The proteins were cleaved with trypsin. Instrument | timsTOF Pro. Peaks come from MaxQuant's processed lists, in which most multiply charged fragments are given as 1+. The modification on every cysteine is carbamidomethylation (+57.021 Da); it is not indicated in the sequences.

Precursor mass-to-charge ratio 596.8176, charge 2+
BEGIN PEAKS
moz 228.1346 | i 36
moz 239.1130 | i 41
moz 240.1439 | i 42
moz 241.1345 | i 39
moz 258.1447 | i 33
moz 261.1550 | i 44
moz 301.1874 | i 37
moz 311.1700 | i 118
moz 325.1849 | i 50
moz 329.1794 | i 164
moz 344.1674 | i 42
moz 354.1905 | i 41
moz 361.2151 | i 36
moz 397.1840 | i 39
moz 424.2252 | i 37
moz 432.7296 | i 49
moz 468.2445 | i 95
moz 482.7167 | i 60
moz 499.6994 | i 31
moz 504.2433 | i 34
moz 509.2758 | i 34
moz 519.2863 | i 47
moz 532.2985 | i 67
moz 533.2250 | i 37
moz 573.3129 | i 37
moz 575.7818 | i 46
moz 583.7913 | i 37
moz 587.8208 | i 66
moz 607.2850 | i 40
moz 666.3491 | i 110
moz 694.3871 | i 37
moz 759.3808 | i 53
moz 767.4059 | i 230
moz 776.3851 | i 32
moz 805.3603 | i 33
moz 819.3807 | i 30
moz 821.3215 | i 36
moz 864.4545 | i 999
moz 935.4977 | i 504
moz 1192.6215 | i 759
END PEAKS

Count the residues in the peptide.
Its length is 11 residues.

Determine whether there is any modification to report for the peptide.
No, none.

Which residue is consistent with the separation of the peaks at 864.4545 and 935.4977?
A difference of 71.0432 is observed; it matches alanine (A), residue mass 71.0371.

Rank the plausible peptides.
EKAPTFSASVR
Match confidence: confident
Other candidates: -

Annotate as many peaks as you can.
[(864.45, "y8"), (1192.62, "precursor"), (935.50, "y9"), (767.41, "y7"), (329.18, "b3"), (311.17, "b3-H2O"), (666.35, "y6"), (468.24, "y9++"), (532.30, "y10++"), (587.82, "precursor-H2O++"), (432.73, "y8++"), (519.29, "y5"), (424.23, "y8-NH3++"), (301.19, "a3"), (361.22, "y3"), (509.28, "b5-H2O"), (504.24, "int(PTFSA)"), (258.14, "b2")]

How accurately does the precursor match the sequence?
Calculated m/z 596.8197 implies an error of -3.5 ppm.

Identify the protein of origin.
Apoptotic chromatin condensation inducer in the nucleus (Acin1, Q9JIX8), residues 695 to 705.

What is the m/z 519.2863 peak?
m/z 519.2863: y5, the last 5 residues (SASVR), charge 1+.